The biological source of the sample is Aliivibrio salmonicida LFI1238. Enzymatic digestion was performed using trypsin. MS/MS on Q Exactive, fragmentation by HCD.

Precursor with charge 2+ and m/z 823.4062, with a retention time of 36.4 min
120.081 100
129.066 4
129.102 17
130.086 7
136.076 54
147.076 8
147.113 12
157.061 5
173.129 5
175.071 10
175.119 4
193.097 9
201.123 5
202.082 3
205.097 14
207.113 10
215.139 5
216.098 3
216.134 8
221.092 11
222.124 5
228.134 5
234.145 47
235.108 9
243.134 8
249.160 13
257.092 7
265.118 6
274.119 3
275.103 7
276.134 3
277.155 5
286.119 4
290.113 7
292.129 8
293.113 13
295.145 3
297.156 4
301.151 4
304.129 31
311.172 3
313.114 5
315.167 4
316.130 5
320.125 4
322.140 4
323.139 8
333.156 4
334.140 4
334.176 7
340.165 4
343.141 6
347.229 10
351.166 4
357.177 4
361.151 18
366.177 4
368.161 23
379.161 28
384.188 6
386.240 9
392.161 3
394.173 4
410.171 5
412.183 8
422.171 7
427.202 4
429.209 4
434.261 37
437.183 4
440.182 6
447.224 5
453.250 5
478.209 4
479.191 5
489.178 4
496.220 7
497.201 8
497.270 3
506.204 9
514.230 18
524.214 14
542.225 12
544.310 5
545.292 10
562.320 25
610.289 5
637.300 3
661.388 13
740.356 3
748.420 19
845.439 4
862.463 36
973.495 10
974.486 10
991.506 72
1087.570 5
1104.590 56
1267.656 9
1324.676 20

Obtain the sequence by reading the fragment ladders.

Precursor neutral mass is 1644.798 Da (m/z 823.4062, charge state 2+).

Beginning at water plus a proton (19.018), read the y ions from the C-terminus:
y1 147.113: +128.095 = K
y2 234.145: +87.032 = S
y3 347.229: +113.084 = L/I
y4 434.261: +87.032 = S
y5 562.320: +128.059 = Q
y6 661.388: +99.068 = V
y7 748.420: +87.032 = S
y8 862.463: +114.043 = N
y9 991.506: +129.043 = E
y10 1104.590: +113.084 = L/I
y11 1267.656: +163.066 = Y
y12 1324.676: +57.020 = G
Between the last y ion and the whole peptide (MH+): 321.13 = residues not identified by this step

b series (read from the N-terminus; start 1.007, a proton):
b2 175.071: +174.064 = a mass that would fit S + S
b3 322.140: +147.069 = F
b4 379.161: +57.021 = G
b5 542.225: +163.064 = Y

Reading, N- to C-terminus: <gap 174.064>FGYLENSVQSLSK (unresolved stretches are given as masses). Read L as L or I.

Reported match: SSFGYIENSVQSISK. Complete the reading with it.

174.064: SS, 174.064 by calculation
Whole peptide: calculated 1644.800 Da, measured 1644.798.

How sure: 99%
Ions assigned: 147.113 = y1, 234.145 = y2, 347.229 = y3, 434.261 = y4, 562.320 = y5, 661.388 = y6, 748.420 = y7, 862.463 = y8, 991.506 = y9, 1104.590 = y10, 1267.656 = y11, 1324.676 = y12, 175.071 = b2, 322.140 = b3, 379.161 = b4, 542.225 = b5, 129.102 = y1-H2O, 130.086 = y1-NH3, 216.134 = y2-H2O, 544.310 = y5-H2O, 545.292 = y5-NH3, 845.439 = y8-NH3, 973.495 = y9-H2O, 974.486 = y9-NH3, 1087.570 = y10-NH3, 157.061 = b2-H2O, 304.129 = b3-H2O, 361.151 = b4-H2O, 524.214 = b5-H2O, 637.300 = b6-H2O, 147.076 = a2, 351.166 = a4, 514.230 = a5, 173.129 = int(SI-CO), 193.097 = int(GY-CO), 201.123 = int(SI), 202.082 = int(NS), 205.097 = int(FG), 207.113 = int(SF-CO), 215.139 = int(IE-CO), 216.098 = int(QS), 221.092 = int(GY), 228.134 = int(VQ), 235.108 = int(SF), 243.134 = int(IE), 249.160 = int(YI-CO), 274.119 = int(SFG-H2O), 277.155 = int(YI), 292.129 = int(SFG), 297.156 = int(SVQ-H2O), 301.151 = int(NSV), 315.167 = int(SVQ), 334.176 = int(GYI), 357.177 = int(IEN), 368.161 = int(FGY), 429.209 = int(NSVQ), 120.081 = imm F, 136.076 = imm Y